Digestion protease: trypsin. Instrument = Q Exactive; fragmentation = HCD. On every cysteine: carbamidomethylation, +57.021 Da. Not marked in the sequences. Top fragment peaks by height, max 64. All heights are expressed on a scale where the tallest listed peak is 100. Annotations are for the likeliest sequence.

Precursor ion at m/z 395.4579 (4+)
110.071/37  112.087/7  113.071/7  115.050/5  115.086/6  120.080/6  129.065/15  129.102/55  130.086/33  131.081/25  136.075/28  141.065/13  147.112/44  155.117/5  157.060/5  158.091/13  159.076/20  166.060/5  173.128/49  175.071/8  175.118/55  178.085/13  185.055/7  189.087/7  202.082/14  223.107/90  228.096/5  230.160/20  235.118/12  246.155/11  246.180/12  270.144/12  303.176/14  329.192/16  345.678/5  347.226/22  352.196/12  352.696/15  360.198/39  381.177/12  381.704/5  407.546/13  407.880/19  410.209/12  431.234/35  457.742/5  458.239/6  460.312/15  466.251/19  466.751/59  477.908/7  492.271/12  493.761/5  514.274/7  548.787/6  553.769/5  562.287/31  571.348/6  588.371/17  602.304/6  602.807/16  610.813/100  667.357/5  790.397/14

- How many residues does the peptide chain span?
  Residues: 16.

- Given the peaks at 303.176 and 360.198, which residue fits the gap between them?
  Delta = 57.022; match: glycine (G) (residue mass 57.021).

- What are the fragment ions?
  175.118  y(1) +R
246.155  y(2) +A
303.176  y(3) +G
360.198  y(4) +G
431.234  y(5) +A
493.761  y(10)^2+
562.287  y(11)^2+ +H
610.813  y(12)^2+ +P
407.546  y(12)^3+
667.357  y(13)^2+ +I
159.076  b(2) +AS
158.091  y(1)-NH3
553.769  y(11)-NH3^2+
602.304  y(12)-NH3^2+
141.065  b(2)-H2O
228.096  b(3)-H2O
131.081  a(2)
110.071  immonium H
112.087  immonium R-NH3

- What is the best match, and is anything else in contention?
  1. ASSIPHRVNGEAGGAR (prob. 99%)

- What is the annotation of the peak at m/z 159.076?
  Ion b(2) is the peak at m/z 159.076: the first 2 residues (AS), charge 1+.